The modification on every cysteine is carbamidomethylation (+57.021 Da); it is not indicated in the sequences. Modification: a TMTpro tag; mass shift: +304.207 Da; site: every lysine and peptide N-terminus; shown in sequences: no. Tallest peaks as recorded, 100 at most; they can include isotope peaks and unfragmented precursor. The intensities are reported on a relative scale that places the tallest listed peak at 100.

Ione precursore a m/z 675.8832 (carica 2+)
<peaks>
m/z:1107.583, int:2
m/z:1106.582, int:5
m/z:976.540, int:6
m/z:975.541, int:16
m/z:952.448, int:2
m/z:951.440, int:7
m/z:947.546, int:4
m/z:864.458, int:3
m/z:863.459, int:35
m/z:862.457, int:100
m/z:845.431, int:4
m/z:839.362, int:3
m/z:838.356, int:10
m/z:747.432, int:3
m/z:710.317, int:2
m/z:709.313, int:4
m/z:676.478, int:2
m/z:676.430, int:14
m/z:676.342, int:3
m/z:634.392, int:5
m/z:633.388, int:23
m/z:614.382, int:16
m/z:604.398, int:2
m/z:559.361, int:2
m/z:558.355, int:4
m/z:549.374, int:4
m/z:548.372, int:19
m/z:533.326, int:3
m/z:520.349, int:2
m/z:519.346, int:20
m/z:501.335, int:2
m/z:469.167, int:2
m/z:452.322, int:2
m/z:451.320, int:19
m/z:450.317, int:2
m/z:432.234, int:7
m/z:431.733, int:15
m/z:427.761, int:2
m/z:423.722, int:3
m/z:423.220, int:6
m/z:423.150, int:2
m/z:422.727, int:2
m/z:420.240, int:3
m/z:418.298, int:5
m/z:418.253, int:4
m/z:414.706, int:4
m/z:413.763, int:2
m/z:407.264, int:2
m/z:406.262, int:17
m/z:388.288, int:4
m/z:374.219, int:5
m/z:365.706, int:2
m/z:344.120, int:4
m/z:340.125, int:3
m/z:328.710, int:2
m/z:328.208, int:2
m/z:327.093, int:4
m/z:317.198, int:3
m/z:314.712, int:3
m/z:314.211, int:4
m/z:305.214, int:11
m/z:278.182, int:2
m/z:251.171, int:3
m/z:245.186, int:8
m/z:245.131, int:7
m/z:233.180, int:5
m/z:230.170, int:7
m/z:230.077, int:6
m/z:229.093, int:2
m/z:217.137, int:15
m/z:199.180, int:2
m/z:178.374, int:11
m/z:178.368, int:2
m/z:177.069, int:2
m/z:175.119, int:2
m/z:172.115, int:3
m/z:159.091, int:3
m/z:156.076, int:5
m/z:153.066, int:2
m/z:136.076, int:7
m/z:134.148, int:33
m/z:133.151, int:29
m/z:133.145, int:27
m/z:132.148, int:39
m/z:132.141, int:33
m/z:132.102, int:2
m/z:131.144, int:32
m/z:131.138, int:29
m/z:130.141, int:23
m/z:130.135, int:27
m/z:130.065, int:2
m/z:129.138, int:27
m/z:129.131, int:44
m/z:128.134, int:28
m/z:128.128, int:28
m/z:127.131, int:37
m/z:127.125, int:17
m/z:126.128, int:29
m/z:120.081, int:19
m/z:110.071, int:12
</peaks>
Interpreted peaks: tag reporter at 126.13 | tag reporter at 127.13 | tag reporter at 127.13 | tag reporter at 128.13 | tag reporter at 128.13 | tag reporter at 129.13 | tag reporter at 129.14 | tag reporter at 130.14 | tag reporter at 130.14 | tag reporter at 131.14 | tag reporter at 131.14 | tag reporter at 132.14 | tag reporter at 132.15 | tag reporter at 133.15 | tag reporter at 133.15 | tag reporter at 134.15 | y2 at 245.19 | tag ion at 305.21 | int. NND at 344.12 | b1 at 406.26 | b1 13C at 407.26 | b2-H2O at 501.34 | b2 at 519.35 | b2 13C at 520.35 | b3 at 633.39 | b3 13C at 634.39 | b4 at 747.43 | b5-NH3 at 845.43 | b5 at 862.46 | b5 13C at 863.46 | b5 13C2 at 864.46 | a6 at 947.55 | b6 at 975.54 | b6 13C at 976.54 | b7 at 1106.58 | b7 13C at 1107.58
Putative peptide: TLNNDIMLI
How sure: likely, 75%
Close rivals: TLNNDIMLL - long shot, 20%
Leucine and isoleucine cannot be told apart here.

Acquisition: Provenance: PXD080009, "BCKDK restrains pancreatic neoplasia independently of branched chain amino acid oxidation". The material is from Mus musculus. Conditions of this sample: material: pancreas tissue; extract: phosphopeptide enrichment (Fe-NTA). Protease for the digest: trypsin. MS/MS on Orbitrap Fusion Lumos, fragmentation by HCD.